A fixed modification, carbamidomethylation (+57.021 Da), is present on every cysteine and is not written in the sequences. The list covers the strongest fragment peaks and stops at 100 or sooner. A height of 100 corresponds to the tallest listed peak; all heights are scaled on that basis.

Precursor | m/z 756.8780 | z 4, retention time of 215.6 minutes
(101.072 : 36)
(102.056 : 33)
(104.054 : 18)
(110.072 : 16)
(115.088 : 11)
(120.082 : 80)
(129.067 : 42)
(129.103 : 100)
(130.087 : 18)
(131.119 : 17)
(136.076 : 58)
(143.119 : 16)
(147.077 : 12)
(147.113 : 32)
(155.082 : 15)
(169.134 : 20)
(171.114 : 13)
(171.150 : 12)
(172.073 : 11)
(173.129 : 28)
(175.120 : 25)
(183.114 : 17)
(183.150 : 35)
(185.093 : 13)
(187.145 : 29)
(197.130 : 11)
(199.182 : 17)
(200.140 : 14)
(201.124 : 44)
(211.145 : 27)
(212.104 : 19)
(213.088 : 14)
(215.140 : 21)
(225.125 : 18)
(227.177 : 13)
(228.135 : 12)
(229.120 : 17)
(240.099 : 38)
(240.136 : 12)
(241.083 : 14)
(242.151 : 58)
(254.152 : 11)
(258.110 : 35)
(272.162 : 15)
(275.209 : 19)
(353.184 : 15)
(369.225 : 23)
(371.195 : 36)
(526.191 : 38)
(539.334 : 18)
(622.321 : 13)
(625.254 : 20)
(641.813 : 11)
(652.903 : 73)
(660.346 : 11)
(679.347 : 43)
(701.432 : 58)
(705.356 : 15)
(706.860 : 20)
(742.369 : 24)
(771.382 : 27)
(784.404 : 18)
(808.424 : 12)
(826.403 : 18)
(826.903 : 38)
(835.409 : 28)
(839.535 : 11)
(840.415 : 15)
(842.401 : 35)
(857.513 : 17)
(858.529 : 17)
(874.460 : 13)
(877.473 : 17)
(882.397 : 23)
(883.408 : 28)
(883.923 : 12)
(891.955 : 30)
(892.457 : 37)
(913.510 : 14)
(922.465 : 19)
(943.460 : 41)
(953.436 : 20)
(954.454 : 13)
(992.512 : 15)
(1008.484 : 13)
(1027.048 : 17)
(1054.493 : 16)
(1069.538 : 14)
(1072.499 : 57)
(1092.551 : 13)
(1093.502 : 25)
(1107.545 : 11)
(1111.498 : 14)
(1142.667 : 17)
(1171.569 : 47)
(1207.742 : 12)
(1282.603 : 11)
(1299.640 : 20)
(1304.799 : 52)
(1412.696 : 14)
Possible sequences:
* EQNGDVKEAASILQELQVETYGSMEKK (prob. 0.99)
Mods: none | Monoisotopic mass: 3023.4757 Da | Precursor error: +2.4 ppm | Bond coverage: 14 of 26 | Protein's organism: Homo sapiens | Neutral mass: 3023.483 Da | Residues whose order the peaks leave open: E1-Q2, N3-I12, S23-E25
Annotated peaks: Imm-Q at 101.072; a1 at 102.056; Imm-M at 104.054; y1-H2O at 129.103; y1-NH3 at 130.087; Imm-Y at 136.076; y1 at 147.113; b2-H2O at 240.099; b2-NH3 at 241.083; internal ASI-H2O at 254.152; b2 at 258.110; internal ASI at 272.162; y2 at 275.209; internal LQE-H2O at 353.184; internal LQE at 371.195; b5-H2O at 526.191; y5 at 622.321; b6-H2O at 625.254; y11-NH3++ at 641.813; y6 at 679.347; y12++ at 706.860; b14++ at 742.369; y13++ at 771.382; y14-H2O++ at 826.403; y14-NH3++ at 826.903; y14++ at 835.409; y7 at 842.401; b8-H2O at 882.397; y15++ at 891.955; y15++ iso1 at 892.457; y8 at 943.460; b9-H2O at 953.436; y9-H2O at 1054.493; y9 at 1072.499; b11-H2O at 1111.498; y10 at 1171.569; y11-NH3 at 1282.603; y11 at 1299.640; y12 at 1412.696

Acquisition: The biological source of the sample is Homo sapiens. Experimental condition: material: cell line; strain: IOSE397. Enzyme used for proteolysis: trypsin. Fragmentation: HCD.